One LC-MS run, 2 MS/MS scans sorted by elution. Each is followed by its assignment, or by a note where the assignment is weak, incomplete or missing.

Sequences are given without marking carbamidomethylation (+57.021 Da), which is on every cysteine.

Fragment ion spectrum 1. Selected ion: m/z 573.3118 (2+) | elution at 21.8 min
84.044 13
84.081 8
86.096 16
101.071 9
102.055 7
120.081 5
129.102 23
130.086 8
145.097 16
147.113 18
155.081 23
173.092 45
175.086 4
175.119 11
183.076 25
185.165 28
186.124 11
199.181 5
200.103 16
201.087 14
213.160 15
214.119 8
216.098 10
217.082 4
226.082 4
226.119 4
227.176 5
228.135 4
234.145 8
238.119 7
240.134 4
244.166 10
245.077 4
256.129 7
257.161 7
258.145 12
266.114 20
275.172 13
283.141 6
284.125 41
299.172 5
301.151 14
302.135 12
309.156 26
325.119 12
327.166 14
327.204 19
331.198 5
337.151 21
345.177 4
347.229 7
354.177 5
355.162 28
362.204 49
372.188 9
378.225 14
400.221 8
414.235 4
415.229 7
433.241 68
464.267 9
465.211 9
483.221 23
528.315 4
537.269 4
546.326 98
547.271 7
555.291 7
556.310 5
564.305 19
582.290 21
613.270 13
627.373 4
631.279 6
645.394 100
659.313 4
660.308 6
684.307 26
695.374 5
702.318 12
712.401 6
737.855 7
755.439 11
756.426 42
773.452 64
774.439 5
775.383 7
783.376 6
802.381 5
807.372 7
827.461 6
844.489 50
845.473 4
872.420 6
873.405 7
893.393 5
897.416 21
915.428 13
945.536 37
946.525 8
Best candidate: GGIGSEQEIKK
Probability correct: 45%
Lower-ranked matches: anything else (confidence 55%)
Precursor neutral mass: 1144.609 Da
Matched peaks: 645.394 (y5) | 756.426 (y6-H2O) | 483.221 (b6-H2O) | 129.102 (y1-H2O) | 564.305 (p-H2O^2+) | 147.113 (y1) | 86.096 (Imm-L/I) | 84.044 (Imm-E-H2O) | 101.071 (Imm-Q) | 372.188 (b5) | 130.086 (y1-NH3) | 84.081 (Imm-K-NH3) | 102.055 (Imm-E) | 774.439 (y6) | 354.177 (b5-H2O) | 228.135 (b3)

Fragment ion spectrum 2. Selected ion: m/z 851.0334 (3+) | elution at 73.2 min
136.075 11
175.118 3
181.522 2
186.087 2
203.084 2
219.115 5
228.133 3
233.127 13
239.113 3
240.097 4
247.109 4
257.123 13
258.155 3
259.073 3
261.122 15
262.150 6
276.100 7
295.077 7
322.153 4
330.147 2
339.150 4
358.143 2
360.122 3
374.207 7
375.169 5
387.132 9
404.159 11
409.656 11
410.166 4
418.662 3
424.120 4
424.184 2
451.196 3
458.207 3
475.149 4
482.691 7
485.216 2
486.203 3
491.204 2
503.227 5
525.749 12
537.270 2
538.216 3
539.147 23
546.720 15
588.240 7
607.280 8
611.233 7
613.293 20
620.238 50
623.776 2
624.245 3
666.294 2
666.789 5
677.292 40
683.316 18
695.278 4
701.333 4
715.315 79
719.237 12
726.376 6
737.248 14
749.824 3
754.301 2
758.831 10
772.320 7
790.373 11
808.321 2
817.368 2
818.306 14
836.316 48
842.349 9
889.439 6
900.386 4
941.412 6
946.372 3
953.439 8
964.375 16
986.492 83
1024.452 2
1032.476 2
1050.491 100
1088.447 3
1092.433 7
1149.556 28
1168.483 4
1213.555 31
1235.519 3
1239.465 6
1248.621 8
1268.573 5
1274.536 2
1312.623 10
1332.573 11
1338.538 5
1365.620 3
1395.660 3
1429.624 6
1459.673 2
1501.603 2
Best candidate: not identified
Precursor neutral mass: 2550.078 Da

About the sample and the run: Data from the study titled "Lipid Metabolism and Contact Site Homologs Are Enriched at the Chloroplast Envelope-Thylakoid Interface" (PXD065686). Species sampled: Lathyrus oleraceus. The study asks how lipids move from the chloroplast envelope to the thylakoid membrane, testing for direct membrane contacts. Pea chloroplast membranes were split into inner envelope and thylakoid fractions and then separated on continuous sucrose gradients. Serial gradient fractions were profiled by proteomics to find proteins enriched in an intermediate-density membrane population. The proteins had been digested by trypsin. Tandem mass spectra were obtained on Orbitrap Eclipse.